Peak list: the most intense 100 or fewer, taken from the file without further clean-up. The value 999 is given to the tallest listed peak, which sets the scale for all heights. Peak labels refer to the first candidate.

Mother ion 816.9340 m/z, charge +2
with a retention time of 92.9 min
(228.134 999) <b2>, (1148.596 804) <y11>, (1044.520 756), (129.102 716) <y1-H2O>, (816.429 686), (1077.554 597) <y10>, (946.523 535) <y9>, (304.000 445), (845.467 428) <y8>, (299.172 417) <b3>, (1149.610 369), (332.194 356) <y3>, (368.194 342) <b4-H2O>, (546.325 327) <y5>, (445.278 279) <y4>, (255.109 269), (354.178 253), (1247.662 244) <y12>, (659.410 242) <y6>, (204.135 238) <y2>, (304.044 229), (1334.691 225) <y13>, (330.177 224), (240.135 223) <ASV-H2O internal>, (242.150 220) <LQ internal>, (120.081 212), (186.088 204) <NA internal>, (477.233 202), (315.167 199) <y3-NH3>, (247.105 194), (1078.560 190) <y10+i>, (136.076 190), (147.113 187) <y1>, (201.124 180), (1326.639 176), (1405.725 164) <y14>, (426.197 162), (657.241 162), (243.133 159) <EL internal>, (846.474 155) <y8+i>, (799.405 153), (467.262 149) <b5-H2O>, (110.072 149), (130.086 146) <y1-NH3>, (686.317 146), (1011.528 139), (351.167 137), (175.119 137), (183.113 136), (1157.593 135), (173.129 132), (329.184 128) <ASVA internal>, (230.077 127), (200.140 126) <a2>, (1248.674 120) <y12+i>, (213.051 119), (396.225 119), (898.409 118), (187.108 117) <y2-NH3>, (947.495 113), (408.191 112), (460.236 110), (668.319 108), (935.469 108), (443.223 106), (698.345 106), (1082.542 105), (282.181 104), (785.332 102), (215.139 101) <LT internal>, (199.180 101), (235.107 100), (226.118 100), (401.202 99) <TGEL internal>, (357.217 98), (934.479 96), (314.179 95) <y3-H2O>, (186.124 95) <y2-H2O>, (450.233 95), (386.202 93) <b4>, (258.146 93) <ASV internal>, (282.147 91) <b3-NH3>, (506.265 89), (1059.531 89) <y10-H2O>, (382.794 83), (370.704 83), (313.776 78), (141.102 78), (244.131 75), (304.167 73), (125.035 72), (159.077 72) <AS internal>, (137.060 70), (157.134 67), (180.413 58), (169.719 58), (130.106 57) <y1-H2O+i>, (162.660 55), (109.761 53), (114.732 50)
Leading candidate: INASVAMTGELTLQGK 99%
PTMs: none
Formula: C69H121N19O24S
Calculated monoisotopic mass: 1631.8553 Da
Explained intensity: 52%
Bond coverage: 13 of 15
Organism: Helicobacter cinaedi
Residues the ladder does not order: I1-N2, G9-E10

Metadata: The specimen is from Helicobacter cinaedi CCUG 18818 = ATCC BAA-847. Experimental condition: strain: ATCC BAA-847. Digestion of the proteins employed trypsin. Instrument of acquisition: Q Exactive HF.